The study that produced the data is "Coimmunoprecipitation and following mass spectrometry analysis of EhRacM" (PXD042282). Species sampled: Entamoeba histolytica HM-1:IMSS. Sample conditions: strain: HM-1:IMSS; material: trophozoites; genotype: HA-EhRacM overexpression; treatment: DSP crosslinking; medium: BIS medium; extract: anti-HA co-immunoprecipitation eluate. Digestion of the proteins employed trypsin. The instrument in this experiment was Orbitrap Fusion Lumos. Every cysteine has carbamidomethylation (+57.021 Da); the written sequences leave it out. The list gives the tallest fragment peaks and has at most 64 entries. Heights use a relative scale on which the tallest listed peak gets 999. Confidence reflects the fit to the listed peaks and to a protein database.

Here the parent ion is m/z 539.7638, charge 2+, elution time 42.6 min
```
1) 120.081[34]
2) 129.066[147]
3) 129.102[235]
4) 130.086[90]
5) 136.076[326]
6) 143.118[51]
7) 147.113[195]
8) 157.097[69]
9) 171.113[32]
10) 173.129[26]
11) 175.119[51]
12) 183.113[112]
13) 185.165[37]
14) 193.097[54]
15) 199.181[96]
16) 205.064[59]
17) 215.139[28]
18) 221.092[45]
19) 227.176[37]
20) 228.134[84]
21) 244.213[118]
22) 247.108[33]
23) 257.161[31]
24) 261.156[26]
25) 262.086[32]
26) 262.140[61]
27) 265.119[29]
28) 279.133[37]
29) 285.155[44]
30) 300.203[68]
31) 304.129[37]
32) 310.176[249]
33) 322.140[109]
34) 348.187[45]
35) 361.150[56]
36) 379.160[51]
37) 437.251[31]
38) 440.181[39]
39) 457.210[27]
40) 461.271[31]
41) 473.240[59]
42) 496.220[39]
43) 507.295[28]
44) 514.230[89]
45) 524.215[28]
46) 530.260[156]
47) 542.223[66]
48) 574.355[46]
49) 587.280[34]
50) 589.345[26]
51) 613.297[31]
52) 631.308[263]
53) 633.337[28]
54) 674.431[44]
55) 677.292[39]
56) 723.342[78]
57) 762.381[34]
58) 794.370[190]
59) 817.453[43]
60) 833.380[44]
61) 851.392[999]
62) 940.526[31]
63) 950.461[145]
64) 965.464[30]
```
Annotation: {"129.07": "b2", "129.10": "y1-H2O", "130.09": "y1-NH3", "136.08": "immonium Y", "143.12": "int. AV-CO", "147.11": "y1", "157.10": "int. VG", "171.11": "int. AV", "193.10": "int. GY-CO", "221.09": "int. GY", "228.13": "b3", "247.11": "int. YT-H2O", "257.16": "a4", "265.12": "int. YT", "285.16": "b4", "304.13": "int. GYT-H2O", "310.18": "y2", "322.14": "int. GYT", "379.16": "int. GYTG", "473.24": "y3", "530.26": "y4", "613.30": "y5-H2O", "631.31": "y5", "794.37": "y6", "833.38": "y7-H2O", "851.39": "y7", "950.46": "y8"}
Sequence: GAVGYTGYYK, secure
Chemical formula: C51H71N11O15; Monoisotopic mass: 1077.5131 Da; Error: -0.1 ppm; Cleavages seen: 8 of 9; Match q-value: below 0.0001; Precursor neutral mass: 1077.513 Da; Stretches of unproven order: G1-A2
Likely co-fragmented peptide: M(ox)GGAAVLLSNK [z=2] - b2 205.06, y2 261.16, b3 262.09, y3 348.19, y4 461.27, y5 574.36